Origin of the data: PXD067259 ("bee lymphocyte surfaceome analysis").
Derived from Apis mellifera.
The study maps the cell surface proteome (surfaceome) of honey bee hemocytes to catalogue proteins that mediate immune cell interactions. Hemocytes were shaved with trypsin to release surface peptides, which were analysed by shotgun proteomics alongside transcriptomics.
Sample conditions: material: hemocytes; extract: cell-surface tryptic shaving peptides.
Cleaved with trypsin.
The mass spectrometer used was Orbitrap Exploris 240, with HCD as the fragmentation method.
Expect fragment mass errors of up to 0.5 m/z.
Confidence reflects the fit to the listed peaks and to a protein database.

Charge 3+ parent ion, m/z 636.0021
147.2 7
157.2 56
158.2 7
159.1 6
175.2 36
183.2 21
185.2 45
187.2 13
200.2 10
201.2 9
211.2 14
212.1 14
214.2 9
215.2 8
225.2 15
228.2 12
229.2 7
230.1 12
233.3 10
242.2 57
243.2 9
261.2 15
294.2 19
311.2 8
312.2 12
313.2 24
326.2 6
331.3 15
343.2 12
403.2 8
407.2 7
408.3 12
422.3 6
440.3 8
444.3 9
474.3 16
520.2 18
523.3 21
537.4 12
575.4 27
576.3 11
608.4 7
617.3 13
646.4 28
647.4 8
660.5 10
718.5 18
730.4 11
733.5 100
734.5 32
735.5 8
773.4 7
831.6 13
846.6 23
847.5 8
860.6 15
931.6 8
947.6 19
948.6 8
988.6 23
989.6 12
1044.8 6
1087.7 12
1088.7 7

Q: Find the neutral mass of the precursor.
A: With 1.00728 as the proton mass, (m/z − 1.00728) × 3 = 1904.984 Da.

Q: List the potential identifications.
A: LQYDPLTQTISATALDR [99%]

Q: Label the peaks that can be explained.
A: 175.2 y1 | 403.2 y3 | 474.3 y4 | 575.4 y5 | 646.4 y6 | 733.5 y7 | 846.6 y8 | 947.6 y9 | 242.2 b2 | 520.2 b4 | 617.3 b5 | 730.4 b6 | 831.6 b7 | 157.2 y1-H2O | 225.2 b2-NH3 | 214.2 a2 | 576.3 y5 iso1 | 647.4 y6 iso1 | 734.5 y7 iso1 | 847.5 y8 iso1 | 948.6 y9 iso1

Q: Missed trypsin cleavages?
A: No site was missed.

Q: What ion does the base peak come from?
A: The ion y7 gives the peak at m/z 733.5; it corresponds to the last 7 residues (SATALDR), charge 1+.